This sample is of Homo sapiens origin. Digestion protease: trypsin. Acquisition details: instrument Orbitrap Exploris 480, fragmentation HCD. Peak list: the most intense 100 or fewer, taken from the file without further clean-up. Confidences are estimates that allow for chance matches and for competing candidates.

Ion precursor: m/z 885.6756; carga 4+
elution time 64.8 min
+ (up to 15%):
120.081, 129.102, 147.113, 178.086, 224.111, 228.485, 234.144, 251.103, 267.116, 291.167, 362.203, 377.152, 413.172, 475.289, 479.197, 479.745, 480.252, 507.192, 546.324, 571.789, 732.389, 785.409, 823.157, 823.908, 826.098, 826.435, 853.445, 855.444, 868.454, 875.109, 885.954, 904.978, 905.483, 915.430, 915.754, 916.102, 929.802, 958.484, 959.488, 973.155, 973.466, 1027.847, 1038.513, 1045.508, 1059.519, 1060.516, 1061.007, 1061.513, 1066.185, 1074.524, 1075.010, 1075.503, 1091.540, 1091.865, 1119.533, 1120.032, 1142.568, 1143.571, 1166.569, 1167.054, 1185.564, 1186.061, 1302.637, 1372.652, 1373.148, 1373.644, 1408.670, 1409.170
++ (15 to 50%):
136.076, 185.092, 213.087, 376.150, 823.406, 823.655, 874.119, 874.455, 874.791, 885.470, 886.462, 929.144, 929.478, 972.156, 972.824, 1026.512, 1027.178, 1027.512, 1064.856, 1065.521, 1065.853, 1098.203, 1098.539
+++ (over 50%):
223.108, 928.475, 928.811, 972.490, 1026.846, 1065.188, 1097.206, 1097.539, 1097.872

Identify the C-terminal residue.
K, lysine.

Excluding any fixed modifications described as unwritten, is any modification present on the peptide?
None to report.

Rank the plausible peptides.
SYPDYMYGSPGELRDRAPQTLPSPEADALAGSK (very strong, 99%)

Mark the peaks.
y31 3+ isotope = 1097.539, a2 = 223.108, y27 3+ isotope = 928.811, y31 3+ 2nd isotope = 1097.872, y29 3+ isotope = 1026.846, y28 3+ isotope = 972.490, y30 3+ isotope = 1065.188, y31 3+ = 1097.206, y27 3+ = 928.475, y30 3+ 2nd isotope = 1065.521, int(PD) = 213.087, y29 3+ 2nd isotope = 1027.178, y29 3+ = 1026.512, y26 3+ isotope = 874.455, y27 3+ 2nd isotope = 929.144, y28 3+ 2nd isotope = 972.824, y26 3+ = 874.119, int(YPD) = 376.150, y28 3+ = 972.156, y30 3+ = 1064.856, y31 4+ isotope = 823.406, y31 3+ 3rd isotope = 1098.203, y26 3+ 2nd isotope = 874.791, y31 4+ 2nd isotope = 823.655, y29 3+ 3rd isotope = 1027.512, imm(Y) = 136.076, int(SP) = 185.092, y27 3+ 3rd isotope = 929.478, y30 3+ 3rd isotope = 1065.853, y12 = 1142.568, b2 = 251.103, y10 = 958.484, y28 3+ 3rd isotope = 973.155, y3 = 291.167, y4 = 362.203, y10 2+ = 479.745, y1-H2O = 129.102, y31 4+ = 823.157, y6 = 546.324, y1 = 147.113, y8 = 732.389, y31 4+ 3rd isotope = 823.908, a2 isotope = 224.111, int(PDYM) = 507.192, y12 isotope = 1143.571, y2 = 234.144, y18 2+ = 904.978, int(YPD) isotope = 377.152, y10 isotope = 959.488, y24 3+ isotope = 826.435, y24 3+ = 826.098, y12 2+ = 571.789, y11 = 1045.508, y5 = 475.289, y18 2+ isotope = 905.483